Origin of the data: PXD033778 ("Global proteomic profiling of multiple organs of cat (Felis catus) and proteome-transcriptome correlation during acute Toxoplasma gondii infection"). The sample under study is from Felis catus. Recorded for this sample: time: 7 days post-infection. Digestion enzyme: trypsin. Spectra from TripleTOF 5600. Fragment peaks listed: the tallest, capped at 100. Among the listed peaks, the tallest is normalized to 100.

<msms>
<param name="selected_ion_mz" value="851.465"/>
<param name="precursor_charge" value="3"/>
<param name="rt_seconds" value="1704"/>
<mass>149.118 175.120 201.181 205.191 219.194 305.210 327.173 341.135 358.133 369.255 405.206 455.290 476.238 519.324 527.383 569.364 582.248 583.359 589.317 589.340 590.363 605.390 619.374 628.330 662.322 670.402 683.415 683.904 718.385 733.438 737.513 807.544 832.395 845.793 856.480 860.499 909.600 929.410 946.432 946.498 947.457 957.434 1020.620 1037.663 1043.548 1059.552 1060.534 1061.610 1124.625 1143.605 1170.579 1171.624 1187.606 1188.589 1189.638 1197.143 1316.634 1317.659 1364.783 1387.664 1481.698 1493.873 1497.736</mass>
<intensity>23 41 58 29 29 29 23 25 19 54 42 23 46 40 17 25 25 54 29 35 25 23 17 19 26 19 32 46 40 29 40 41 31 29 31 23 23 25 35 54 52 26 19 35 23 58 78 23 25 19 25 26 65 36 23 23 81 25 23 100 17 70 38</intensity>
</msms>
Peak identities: 175.120 = y1, 305.210 = whole tag, 369.255 = b1++, 405.206 = y3, 476.238 = y4, 519.324 = b4++, 583.359 = b5++, 589.340 = y5, 718.385 = y6, 737.513 = b1, 845.793 = p-NH3+++, 909.600 = b3, 1020.620 = b4-NH3, 1037.663 = b4, 1059.552 = y9, 1170.579 = y10-NH3, 1187.606 = y10, 1189.638 = b16++, 1316.634 = y11, 1387.664 = y12, 1493.873 = b8, 1497.736 = y13-H2O
Assignment: [iTRAQ8plex]-K[iTRAQ8plex]ATQQAEQLNNELATER
Confidence: 99%
Modifications: an iTRAQ 8-plex tag on the N-terminus and an iTRAQ 8-plex tag on K1; Explained intensity: 45%; Backbone bonds with an ion: 12 of 16; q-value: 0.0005; From protein: Myosin heavy chain 11 (MYH11, A0ABI7XLU1); Protein's organism: Felis catus; Observed mass: 2551.373 Da